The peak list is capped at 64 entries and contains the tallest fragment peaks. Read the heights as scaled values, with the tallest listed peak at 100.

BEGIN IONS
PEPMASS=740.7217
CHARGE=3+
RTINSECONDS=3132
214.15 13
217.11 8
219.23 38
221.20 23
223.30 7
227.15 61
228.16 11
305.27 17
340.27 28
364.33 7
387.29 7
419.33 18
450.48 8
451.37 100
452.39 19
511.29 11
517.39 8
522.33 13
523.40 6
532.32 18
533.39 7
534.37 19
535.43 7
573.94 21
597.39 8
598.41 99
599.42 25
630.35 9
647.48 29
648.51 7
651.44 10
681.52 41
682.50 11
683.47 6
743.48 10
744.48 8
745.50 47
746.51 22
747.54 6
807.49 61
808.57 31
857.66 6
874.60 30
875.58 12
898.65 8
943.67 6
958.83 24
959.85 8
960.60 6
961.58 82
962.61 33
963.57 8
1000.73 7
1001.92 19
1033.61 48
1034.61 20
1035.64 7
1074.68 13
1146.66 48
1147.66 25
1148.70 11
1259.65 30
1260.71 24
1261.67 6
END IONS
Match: [iTRAQ8plex]-NLDC[Carbamidomethyl]PELISEFM[Oxidation]K[iTRAQ8plex]
How sure: confident, 99%
Next best: none
PTMs: an iTRAQ 8-plex tag on the N-terminus, carbamidomethylation on C4, oxidation on M12 and an iTRAQ 8-plex tag on K13; Formula: C83[13C]14H158N22[15N]2O30S2; Monoisotopic mass: 2219.1428 Da; Precursor mass error: +0.2 ppm; Share of listed intensity explained: 64%; Cleavages seen: 11 of 12; Protein match: Cbx5 protein (Cbx5, B2RYU7); Position in protein: 56-68; Neutral mass: 2219.143 Da
Ions assigned: 451.37 (y1) | 598.41 (y2) | 961.58 (y5) | 807.49 (b4) | 1146.66 (b7) | 1033.61 (b6) | 745.50 (y3) | 962.61 (y5 13C) | 808.57 (b4 13C) | 874.60 (y4) | 1259.65 (b8) | 647.48 (b3) | 599.42 (y2 13C) | 1147.66 (b7 13C) | 1260.71 (b8 13C) | 746.51 (y3 13C) | 573.94 (b7^2+) | 1034.61 (b6 13C) | 452.39 (y1 13C) | 419.33 (b1) | 532.32 (b2) | 1074.68 (y6) | 875.58 (y4 13C) | 630.35 (b8^2+ or b3-17) | 517.39 (b6^2+) | 533.39 (b2 13C) | 648.51 (b3 13C) | 943.67 (y5-18)

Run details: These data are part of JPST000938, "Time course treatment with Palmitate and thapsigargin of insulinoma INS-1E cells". Sample from Rattus rattus. Sample conditions: material: INS-1E insulinoma cells; strain: INS-1E. Digestion enzyme: trypsin. Precursors were fragmented using CID; instrument: LTQ Orbitrap Velos. MS2 resolution: low (0.5 m/z tolerance).